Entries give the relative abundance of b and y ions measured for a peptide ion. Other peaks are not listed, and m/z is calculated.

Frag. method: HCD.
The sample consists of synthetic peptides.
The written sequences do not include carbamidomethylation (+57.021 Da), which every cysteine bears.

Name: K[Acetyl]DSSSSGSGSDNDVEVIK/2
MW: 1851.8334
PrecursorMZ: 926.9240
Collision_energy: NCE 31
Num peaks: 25
147.113 220 y1
260.197 330 y2
286.140 999 b2
359.265 240 y3
373.172 729 b3
460.204 100 b4
488.308 370 y4
547.236 20 b5
587.376 260 y5
633.739 20 b13++
634.268 30 b6
702.403 80 y6
778.321 30 b8
816.446 190 y7
931.473 120 y8
1018.505 160 y9
1075.527 450 y10
1162.559 280 y11
1219.580 569 y12
1266.472 50 b13
1306.612 579 y13
1393.644 390 y14
1480.676 180 y15
1567.708 250 y16
1682.735 80 y17

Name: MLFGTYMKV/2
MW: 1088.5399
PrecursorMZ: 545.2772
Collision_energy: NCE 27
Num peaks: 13
118.086 20 y1
245.132 400 b2
246.181 80 y2
377.222 40 y3
392.200 30 b3
423.215 80 y7++
479.757 30 y8++
540.285 50 y4
641.333 50 y5
698.354 290 y6
844.373 10 b7
845.423 999 y7
958.507 190 y8

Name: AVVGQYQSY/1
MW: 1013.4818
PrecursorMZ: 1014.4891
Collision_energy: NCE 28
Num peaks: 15
171.113 272 b2
182.081 111 y1
269.113 61 y2
270.181 363 b3
327.203 222 b4
397.172 363 y3
455.261 858 b5
560.235 414 y4
618.325 999 b6
688.294 91 y5
745.315 182 y6
746.383 464 b7
833.415 293 b8
844.384 434 y7
943.452 20 y8

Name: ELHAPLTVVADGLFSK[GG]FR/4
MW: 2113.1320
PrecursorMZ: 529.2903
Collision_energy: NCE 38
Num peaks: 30
175.119 100 y1
274.645 10 b5++
322.187 230 y2
326.182 30 y4++
380.193 330 b3
381.711 10 b7++
399.716 80 y5++
431.245 20 b8++
451.230 519 b4
484.769 30 y7++
485.265 10 y12+++
542.283 30 y8++
548.283 70 b5
564.325 210 y3
577.801 20 y9++
627.336 10 y10++
651.357 899 y4
661.367 190 b6
662.370 70 y17+++
727.394 20 y12++
762.414 190 b7
798.426 999 y5
861.483 130 b8
911.510 110 y6
960.551 10 b9
968.531 250 y7
1083.558 260 y8
1154.595 220 y9
1203.637 10 b12
1253.664 40 y10

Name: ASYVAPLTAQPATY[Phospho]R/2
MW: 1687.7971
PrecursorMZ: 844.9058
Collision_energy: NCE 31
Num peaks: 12
175.119 110 y1
322.140 200 b3
421.208 170 b4
492.245 50 b5
599.287 200 y10++
634.805 60 y11++
687.286 430 y5
886.382 190 y7
987.430 210 y8
1100.514 60 y9
1197.566 999 y10
1268.604 240 y11